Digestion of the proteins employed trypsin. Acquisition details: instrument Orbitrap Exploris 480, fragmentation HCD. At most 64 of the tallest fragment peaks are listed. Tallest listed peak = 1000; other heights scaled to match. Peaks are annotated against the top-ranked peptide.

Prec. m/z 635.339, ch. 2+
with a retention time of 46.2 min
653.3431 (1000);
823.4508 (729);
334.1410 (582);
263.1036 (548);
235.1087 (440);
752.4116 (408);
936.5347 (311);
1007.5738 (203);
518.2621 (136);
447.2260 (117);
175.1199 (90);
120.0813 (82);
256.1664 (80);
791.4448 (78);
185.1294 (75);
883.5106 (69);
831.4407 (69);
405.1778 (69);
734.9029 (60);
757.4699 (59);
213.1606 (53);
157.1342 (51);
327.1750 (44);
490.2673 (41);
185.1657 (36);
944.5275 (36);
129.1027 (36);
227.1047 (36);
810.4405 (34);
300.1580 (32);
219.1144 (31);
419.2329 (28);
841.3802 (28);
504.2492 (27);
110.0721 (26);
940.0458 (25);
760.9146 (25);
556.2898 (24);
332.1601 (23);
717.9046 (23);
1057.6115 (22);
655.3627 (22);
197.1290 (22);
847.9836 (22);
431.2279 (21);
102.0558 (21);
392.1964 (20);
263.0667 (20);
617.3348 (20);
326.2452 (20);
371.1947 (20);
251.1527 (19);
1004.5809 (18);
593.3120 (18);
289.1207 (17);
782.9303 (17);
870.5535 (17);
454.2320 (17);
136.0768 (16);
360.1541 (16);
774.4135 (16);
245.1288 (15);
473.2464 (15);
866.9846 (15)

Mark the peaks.
120.0813,immonium F
157.1342,AL-28 internal
175.1199,y1
185.1294,AL internal
197.1290,VP internal
219.1144,FA internal
235.1087,a2
245.1288,PF internal
256.1664,ALA internal
263.1036,b2
327.1750,y5^2
332.1601,PFS internal
334.1410,b3
392.1964,y3-17
419.2329,a4
431.2279,VPFS internal
447.2260,b4
490.2673,a5
518.2621,b5
556.2898,y4
617.3348,b6
653.3431,y5
752.4116,y6
823.4508,y7
936.5347,y8
1007.5738,y9

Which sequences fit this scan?
DFALAVPFSFR
Chance of being right: 0.99
Competing matches: none close

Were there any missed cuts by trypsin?
None were missed.